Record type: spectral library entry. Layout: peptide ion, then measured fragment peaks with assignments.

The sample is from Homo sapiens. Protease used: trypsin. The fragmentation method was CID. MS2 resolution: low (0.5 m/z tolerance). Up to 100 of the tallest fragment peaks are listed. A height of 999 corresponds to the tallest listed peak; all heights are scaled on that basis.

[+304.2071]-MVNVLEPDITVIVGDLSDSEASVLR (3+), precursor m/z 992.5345
288.1	244	y2
451.3	393	?
474.3	386	y4
545.3	144	y5
639.3	141	?
649.4	191	b3
692.3	171	?
748.4	313	b4
749.4	539	?
750.0	680	?
761.5	285	y7
768.8	143	?
776.4	139	?
814.9	268	b12^2+
815.4	184	?
815.9	234	?
816.9	176	?
858.3	280	?
861.4	349	b5
862.4	201	b5 M+1
864.4	265	?
864.9	294	?
876.5	697	y8
877.4	243	y8 M+1
881.6	158	?
886.7	169	?
887.6	312	y17^2+
896.8	148	?
903.6	182	?
907.3	199	?
908.1	207	?
910.4	223	?
913.5	161	?
926.3	258	?
926.8	154	?
933.3	179	?
935.7	166	?
943.4	165	?
945.4	167	y18^2+ or y9-18
946.4	170	y9-17
948.4	290	?
953.6	150	?
954.5	206	?
955.0	167	?
957.3	210	?
960.0	196	?
960.9	151	?
963.4	505	y9
964.5	372	y9 M+1
965.0	558	?
965.4	198	?
966.2	224	?
966.6	145	?
967.0	146	?
968.6	147	?
972.9	137	?
973.2	150	?
974.5	424	?
974.9	152	?
975.5	999	?
976.5	198	?
980.3	170	?
980.8	392	?
981.4	137	?
1010.6	139	?
1024.5	143	?
1050.6	195	b17^2+
1051.1	221	?
1076.5	150	y10
1097.3	142	?
1101.5	139	?
1110.5	156	?
1111.6	147	?
1181.9	156	?
1183.7	139	?
1192.6	218	?
1207.5	197	?
1218.8	147	?
1222.1	145	?
1230.5	177	?
1241.9	157	?
1248.6	399	y12
1249.6	290	y12 M+1
1250.7	145	?
1252.3	237	?
1263.9	162	?
1280.6	153	?
1316.6	144	?
1336.2	401	?
1336.7	323	?
1344.6	220	?
1345.1	236	b23^2+
1345.7	256	?
1515.8	168	b11
1516.7	209	?
1649.8	185	?
1650.8	175	?
1665.8	203	?
1666.8	149	?
1813.0	168	?
Estimated probability: 99%

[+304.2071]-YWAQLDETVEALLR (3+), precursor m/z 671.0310
288.2	218	y2
363.1	62	?
401.2	92	y3
401.8	39	?
424.6	35	?
427.2	122	?
427.7	31	?
451.2	70	?
452.2	29	?
472.3	241	y4
474.1	133	?
474.8	45	?
480.2	120	?
481.3	29	?
482.3	59	?
483.7	98	?
514.4	36	?
517.1	34	?
521.2	36	?
521.7	40	?
526.8	67	?
527.2	43	?
541.2	39	?
555.8	433	?
566.5	36	?
572.3	35	?
578.1	37	?
579.1	46	?
579.7	88	y10^2+
580.3	40	?
592.1	34	?
598.4	33	?
601.3	334	y5
602.2	106	y5 M+1
604.6	33	?
605.3	999	?
605.8	565	b7^2+
606.5	77	?
611.3	38	?
627.3	61	?
635.4	90	?
639.2	46	?
645.3	42	?
647.4	254	b8-18^2+
648.0	64	?
653.3	182	?
654.3	143	?
655.0	29	?
655.8	30	?
656.3	223	b8^2+
656.8	49	?
659.1	69	?
661.8	210	?
662.4	117	?
664.4	42	?
696.8	367	b9-18^2+
697.3	210	a3
700.4	135	y6
705.8	139	b9^2+
706.2	69	?
715.4	80	?
725.2	100	?
726.3	39	?
761.6	38	?
770.3	91	b10^2+
770.6	89	?
796.8	30	?
801.5	119	y7
804.7	58	?
805.8	245	b11^2+
806.3	199	?
808.9	29	?
821.5	40	?
853.4	237	b4
854.4	40	b4 M+1
862.0	55	?
862.4	430	b12^2+
862.9	213	?
918.8	184	b13^2+
919.3	145	?
919.7	32	?
930.5	43	y8
931.4	58	?
944.5	34	?
947.4	64	?
947.7	32	?
966.4	135	b5
967.4	34	b5 M+1
968.4	34	?
969.5	31	?
970.5	33	?
988.5	30	?
1028.6	38	?
1045.5	107	y9
1046.1	44	?
1046.5	32	?
1051.6	30	?
1077.5	39	?
1110.5	60	?
1158.7	58	?
Estimated probability: 99%